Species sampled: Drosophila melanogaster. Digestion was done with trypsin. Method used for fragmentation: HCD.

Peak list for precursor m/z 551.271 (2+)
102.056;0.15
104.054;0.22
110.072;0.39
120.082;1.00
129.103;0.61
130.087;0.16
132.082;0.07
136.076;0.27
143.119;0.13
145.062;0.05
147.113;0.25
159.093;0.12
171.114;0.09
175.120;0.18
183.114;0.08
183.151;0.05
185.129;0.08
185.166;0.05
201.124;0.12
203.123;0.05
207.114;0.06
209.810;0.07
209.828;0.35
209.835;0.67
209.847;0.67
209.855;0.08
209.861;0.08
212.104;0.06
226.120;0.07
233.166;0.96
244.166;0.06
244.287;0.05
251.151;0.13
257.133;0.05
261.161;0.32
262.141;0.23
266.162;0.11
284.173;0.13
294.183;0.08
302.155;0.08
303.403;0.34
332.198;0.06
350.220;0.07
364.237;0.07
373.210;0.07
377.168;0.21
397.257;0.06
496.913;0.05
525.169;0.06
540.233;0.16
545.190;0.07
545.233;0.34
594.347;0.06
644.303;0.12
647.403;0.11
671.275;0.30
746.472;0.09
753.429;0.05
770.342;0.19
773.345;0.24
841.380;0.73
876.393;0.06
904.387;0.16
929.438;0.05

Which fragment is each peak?
104.054 is M immonium, 120.082 is F immonium, 129.103 is y1-H2O, 130.087 is y1-NH3, 136.076 is Y immonium, 143.119 is internal AV-CO, 147.113 is y1, 171.114 is internal AV, 185.129 is internal IA, 233.166 is a2, 261.161 is b2, 262.141 is y2, 302.155 is internal AVM, 332.198 is b3, 377.168 is y3, 525.169 is internal MYDD, 540.233 is y4, 671.275 is y5, 770.342 is y6, 841.380 is y7

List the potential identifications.
1) FIAVMYDDK - very strong, 99%
Likely also present: DRGTDVEMVLHLHK (3+, m/z 550.62): 284.173 is y2, 397.257 is y3, 545.233 is b5, 644.303 is b6, 647.403 is y5, 746.472 is y6, 773.345 is b7, 904.387 is b8